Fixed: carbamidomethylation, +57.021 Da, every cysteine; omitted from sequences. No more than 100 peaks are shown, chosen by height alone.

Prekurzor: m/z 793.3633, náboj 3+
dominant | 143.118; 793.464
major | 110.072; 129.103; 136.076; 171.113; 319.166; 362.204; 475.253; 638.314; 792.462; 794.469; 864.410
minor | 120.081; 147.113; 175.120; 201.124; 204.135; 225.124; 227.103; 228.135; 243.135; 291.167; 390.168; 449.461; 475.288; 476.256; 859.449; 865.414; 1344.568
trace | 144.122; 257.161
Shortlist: {"GLGSDGFTDSHHFGVPEYPSSGK": 0.90}
PTMs: none; Formula: C105H148N28O36; Share of listed intensity explained: 58%; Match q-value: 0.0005; Observed mass: 2377.068 Da; Peptide ends: one end was not made by the enzyme; Order not fixed by the main ion series: G1-L2, S4-V15, P16-E17, P19-S20
Annotated peaks: Imm-H = 110.072, Imm-F = 120.081, y1-H2O+ = 129.103, Imm-Y = 136.076, a2+ = 143.118, a2+ iso1 = 144.122, y1+ = 147.113, b2+ = 171.113, y2+ = 204.135, int PE = 227.103, b3+ = 228.135, y3+ = 291.167, int PEY = 390.168, y5+ = 475.253, y5+ iso1 = 476.256, y6+ = 638.314, y8+ = 864.410, y8+ iso1 = 865.414

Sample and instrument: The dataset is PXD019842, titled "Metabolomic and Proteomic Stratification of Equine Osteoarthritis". Species sampled: Equus caballus. Proteins were digested with trypsin. Instrument | Q Exactive.